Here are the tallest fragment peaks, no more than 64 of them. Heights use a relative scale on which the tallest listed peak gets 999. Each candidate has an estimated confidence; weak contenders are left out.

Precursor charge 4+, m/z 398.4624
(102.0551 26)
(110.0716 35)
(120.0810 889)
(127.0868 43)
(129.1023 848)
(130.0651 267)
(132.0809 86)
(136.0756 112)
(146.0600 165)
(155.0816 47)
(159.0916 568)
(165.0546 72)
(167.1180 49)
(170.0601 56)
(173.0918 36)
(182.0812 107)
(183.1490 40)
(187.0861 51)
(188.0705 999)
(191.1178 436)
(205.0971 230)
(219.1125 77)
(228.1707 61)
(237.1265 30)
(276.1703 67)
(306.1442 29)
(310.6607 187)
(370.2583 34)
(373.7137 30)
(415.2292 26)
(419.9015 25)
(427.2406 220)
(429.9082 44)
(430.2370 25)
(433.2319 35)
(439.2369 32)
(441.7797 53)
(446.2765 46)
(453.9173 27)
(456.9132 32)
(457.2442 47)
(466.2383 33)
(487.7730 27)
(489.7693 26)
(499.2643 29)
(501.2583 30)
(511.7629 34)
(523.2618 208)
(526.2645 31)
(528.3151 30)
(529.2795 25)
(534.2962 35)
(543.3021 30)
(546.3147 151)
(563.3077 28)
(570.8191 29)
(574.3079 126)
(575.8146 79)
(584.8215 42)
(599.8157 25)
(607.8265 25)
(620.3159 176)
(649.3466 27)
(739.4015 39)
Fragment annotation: 205.0971 -> y1, 306.1442 -> y2, 219.1125 -> b2, 446.2765 -> b4, 373.7137 -> b7++, 543.3021 -> b11++, 607.8265 -> b12++, 187.0861 -> y1-H2O, 534.2962 -> b11-H2O++, 191.1178 -> a2, 102.0551 -> imm E, 120.0810 -> imm F, 159.0916 -> imm W
Peptide matches:
#1 AFKVKDGPGGKEATW (99%)
Modified residues: none
Mass error: +0.2 ppm
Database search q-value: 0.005
Taxon: Homo sapiens

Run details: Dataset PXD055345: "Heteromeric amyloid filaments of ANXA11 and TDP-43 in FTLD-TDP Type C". Organism of origin: Homo sapiens. Sample details: material: prefrontal cortex, sarkosyl-insoluble filament extract; clinical group: FTLD-TDP type C; extract: sarkosyl-insoluble, chymotrypsin digest; fraction: 4. Digestion: chymotrypsin. Fragmentation: HCD; instrument: Q Exactive Plus.